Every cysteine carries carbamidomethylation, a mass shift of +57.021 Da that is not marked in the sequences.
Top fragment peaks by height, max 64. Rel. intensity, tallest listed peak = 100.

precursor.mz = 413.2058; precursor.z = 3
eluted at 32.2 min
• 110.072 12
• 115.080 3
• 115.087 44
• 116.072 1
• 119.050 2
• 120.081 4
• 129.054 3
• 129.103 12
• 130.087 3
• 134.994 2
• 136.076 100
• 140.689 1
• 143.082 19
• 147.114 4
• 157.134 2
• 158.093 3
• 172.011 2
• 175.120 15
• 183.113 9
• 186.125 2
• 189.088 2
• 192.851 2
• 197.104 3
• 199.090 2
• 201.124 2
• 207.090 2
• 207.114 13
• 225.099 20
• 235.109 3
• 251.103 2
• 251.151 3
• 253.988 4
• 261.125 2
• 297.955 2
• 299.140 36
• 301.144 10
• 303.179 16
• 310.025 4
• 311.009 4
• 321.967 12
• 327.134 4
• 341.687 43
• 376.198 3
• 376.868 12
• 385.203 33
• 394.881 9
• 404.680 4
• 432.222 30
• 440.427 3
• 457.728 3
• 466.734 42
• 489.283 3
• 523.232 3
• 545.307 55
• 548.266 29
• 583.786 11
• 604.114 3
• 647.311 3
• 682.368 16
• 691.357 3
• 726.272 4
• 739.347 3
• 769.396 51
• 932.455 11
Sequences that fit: {"AAYYSHLEGAR": 0.99}
Modifications: none | Elemental formula: C55H80N16O17 | Calculated mass: 1236.5887 Da | Bond coverage: 9 of 10 | Protein match: Nucleolar pre-ribosomal-associated protein 1 (URB1, O60287) | Observed mass: 1236.596 Da | Order not fixed by the main ion series: G9-A10
Assigned peaks: y1 +R = 175.120, y3 +GA = 303.179, y4 +E = 432.222, y5 +L = 545.307, y6 +H = 682.368, y6^2 = 341.687, y7 +S = 769.396, y7^2 = 385.203, y8 +Y = 932.455, y8^2 = 466.734, y9^2 +Y = 548.266, y10^2 +A = 583.786, b2 +AA = 143.082, y1-NH3 = 158.093, y7-H2O^2 = 376.198, y8-H2O^2 = 457.728, a2 = 115.087, int(SH-CO) = 197.104, int(SH-H2O) = 207.090, int(AY-CO) = 207.114, int(SH) = 225.099, int(AY) = 235.109, int(YS) = 251.103, int(HL) = 251.151, int(YY-CO) = 299.140, int(YY) = 327.134, imm. H = 110.072, imm. Y = 136.076

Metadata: Sample from Homo sapiens. Fragmentation technique: HCD.